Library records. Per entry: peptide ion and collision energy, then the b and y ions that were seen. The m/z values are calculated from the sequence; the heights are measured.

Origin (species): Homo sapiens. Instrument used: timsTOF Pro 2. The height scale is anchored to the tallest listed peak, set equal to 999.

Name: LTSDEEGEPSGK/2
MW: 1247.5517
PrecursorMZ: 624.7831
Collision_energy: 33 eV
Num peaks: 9
291.166 731 y3
388.219 999 y4
417.198 984 b4
546.241 615 b5
574.283 586 y6
675.283 565 b6
703.326 188 y7
832.368 210 y8
1034.427 246 y10

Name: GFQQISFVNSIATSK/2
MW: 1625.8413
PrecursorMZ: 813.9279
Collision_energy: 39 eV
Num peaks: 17
234.145 446 y2
333.156 399 b3
335.193 311 y3
461.214 289 b4
519.314 399 y5
574.298 999 b5
606.346 333 y6
661.330 278 b6
720.389 706 y7
808.399 479 b7
819.457 498 y8
966.525 370 y9
1021.510 296 b9
1053.557 443 y10
1166.642 128 y11
1294.700 73 y12
1422.759 40 y13

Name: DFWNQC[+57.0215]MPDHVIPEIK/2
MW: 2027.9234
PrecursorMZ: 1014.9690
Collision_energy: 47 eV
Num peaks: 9
449.182 590 b3
486.292 784 y4
563.225 476 b4
599.376 831 y5
691.283 879 b5
835.504 999 y7
1047.583 201 y9
1178.624 617 y10
1543.646 282 b12

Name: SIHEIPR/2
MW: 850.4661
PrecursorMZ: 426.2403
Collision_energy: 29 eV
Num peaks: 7
272.172 247 y2
385.256 999 y3
467.225 350 b4
514.298 824 y4
580.309 250 b5
651.357 666 y5
677.362 297 b6

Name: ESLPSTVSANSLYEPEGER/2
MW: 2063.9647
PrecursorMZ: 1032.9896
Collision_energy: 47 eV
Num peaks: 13
514.251 642 b5
587.278 820 y5
714.367 437 b7
716.321 562 y6
872.436 580 b9
879.384 490 y7
986.479 553 b10
992.468 544 y8
1079.500 606 y9
1193.543 999 y10
1264.580 830 y11
1349.658 419 b13
1351.612 526 y12

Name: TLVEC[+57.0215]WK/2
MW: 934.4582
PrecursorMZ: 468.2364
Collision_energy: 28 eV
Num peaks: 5
333.192 678 y2
493.223 562 y3
622.265 928 y4
721.334 999 y5
834.418 580 y6

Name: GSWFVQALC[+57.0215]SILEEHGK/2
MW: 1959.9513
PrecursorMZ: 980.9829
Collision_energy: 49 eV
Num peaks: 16
331.140 593 b3
470.236 632 y4
478.208 999 b4
577.277 142 b5
599.278 602 y5
705.336 495 b6
712.362 441 y6
776.373 495 b7
825.446 191 y7
889.457 627 b8
912.479 269 y8
1072.509 382 y9
1185.593 343 y10
1256.630 392 y11
1384.689 362 y12
1483.757 284 y13

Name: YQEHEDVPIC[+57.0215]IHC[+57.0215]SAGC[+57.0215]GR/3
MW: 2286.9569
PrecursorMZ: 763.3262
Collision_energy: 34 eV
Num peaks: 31
421.172 738 b3
449.193 416 y4
452.679 638 y8(2+)
499.714 733 b8(2+)
509.221 577 y9(2+)
558.231 777 b4
589.237 500 y10(2+)
607.262 694 y6
636.272 461 b10(2+)
645.779 105 y11(2+)
687.273 666 b5
694.305 677 y12(2+)
743.839 638 y13(2+)
761.343 560 b12(2+)
767.292 416 y7
801.353 999 y14(2+)
802.300 716 b6
841.359 466 b13(2+)
865.874 511 y15(2+)
901.369 377 b7
904.351 494 y8
934.403 621 y16(2+)
998.421 705 b8
998.925 838 y17(2+)
1017.435 666 y9
1111.505 350 b9
1177.466 405 y10
1290.550 328 y11
1384.620 178 b11
1387.603 372 y12
1486.671 416 y13